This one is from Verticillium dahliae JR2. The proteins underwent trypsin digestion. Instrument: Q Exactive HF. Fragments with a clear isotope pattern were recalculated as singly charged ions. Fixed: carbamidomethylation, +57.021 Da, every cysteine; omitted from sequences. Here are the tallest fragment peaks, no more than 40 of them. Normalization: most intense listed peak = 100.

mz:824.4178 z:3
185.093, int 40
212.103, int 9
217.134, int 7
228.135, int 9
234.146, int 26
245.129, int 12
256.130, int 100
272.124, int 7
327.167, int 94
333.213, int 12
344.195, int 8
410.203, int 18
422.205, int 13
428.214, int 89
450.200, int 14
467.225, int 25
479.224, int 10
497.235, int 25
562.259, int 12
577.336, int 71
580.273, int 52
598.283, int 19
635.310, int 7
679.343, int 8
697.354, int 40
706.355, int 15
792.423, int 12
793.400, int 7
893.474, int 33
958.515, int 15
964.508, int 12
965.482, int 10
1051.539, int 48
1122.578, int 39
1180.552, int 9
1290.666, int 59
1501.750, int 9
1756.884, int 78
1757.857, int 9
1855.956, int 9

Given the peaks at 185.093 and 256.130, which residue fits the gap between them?
The spacing comes out at 71.037. That corresponds to alanine (A), residue mass 71.037.

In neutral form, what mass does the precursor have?
Computed: 2470.232 Da. Method: (m/z − 1.00728) × 3.

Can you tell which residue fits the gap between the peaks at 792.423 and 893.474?
The residue mass of threonine (T) is 101.048, which matches the gap of 101.051.

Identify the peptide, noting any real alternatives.
[Acetyl]-AAAATSTVPTGPNPAASATSQPFVSK
Posterior probability: 99%

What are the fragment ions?
185.093 is b2 | 212.103 is int(PN) | 217.134 is int(PF-28) | 228.135 is a3 | 234.146 is y2 | 245.129 is int(PF) | 256.130 is b3 | 327.167 is b4 | 333.213 is y3 | 344.195 is y6-18^2 | 410.203 is b5-18 | 428.214 is b5 | 467.225 is int(PTGPN) | 497.235 is b6-18 | 577.336 is y5 | 598.283 is b7-18 | 697.354 is b8-18 | 792.423 is y7 | 893.474 is y8 | 964.508 is y9 | 1051.539 is y10 | 1122.578 is y11 | 1290.666 is y13 | 1501.750 is y15 | 1756.884 is y18 | 1855.956 is y19

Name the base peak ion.
It is b3 at m/z 256.130: the first 3 residues (AAA), charge 1+.

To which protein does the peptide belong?
Cystathionine beta-synthase (BJF96_g4693, A0A2J8CY50), residues 2 to 27.

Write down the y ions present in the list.
y2, y3, y5, y7, y8, y9, y10, y11, y13, y15, y18 and y19.